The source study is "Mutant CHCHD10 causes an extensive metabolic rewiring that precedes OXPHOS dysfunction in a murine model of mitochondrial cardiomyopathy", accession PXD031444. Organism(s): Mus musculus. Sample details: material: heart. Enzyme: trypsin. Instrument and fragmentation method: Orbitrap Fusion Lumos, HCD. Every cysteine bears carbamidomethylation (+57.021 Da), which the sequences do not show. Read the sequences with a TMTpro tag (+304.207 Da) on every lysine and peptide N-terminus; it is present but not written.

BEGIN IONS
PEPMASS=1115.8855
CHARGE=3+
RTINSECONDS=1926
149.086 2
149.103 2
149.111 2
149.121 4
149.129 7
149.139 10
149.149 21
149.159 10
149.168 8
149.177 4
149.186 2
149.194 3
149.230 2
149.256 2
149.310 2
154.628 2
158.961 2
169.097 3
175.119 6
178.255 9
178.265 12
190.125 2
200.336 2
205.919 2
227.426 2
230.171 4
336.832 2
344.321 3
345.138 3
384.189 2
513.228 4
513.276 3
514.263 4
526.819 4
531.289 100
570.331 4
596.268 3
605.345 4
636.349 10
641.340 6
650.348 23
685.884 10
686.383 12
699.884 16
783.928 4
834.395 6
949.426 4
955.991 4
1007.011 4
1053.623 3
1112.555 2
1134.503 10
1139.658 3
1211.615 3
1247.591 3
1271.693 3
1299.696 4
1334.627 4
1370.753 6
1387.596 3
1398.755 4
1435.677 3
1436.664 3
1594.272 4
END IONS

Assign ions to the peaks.
175.119 y1+ +R, 531.289 y5+, 834.395 y8+ +TSD, 949.426 y9+ +D, 1134.503 y11+ +GQ, 1247.591 y12+ +L, 1334.627 y13+ +S, 1435.677 y14+ +T, 526.819 b4++, 1139.658 b5+ +S, 570.331 b5++, 1299.696 b6+ +C, 650.348 b6++, 1398.755 b7+ +V, 699.884 b7++, 783.928 b9++ +PA, 955.991 b12++ +SQE, 513.276 y5-H2O+, 514.263 y5-NH3+, 641.340 b6-H2O++, 1271.693 a6+, 1370.753 a7+, 169.097 internal-PA, 345.138 internal-SQE, 384.189 internal-PASQ, 513.228 internal-PASQE

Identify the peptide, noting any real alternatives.
GKEESCVPASQETSLGQDTSDPASTR
ID confidence: 99%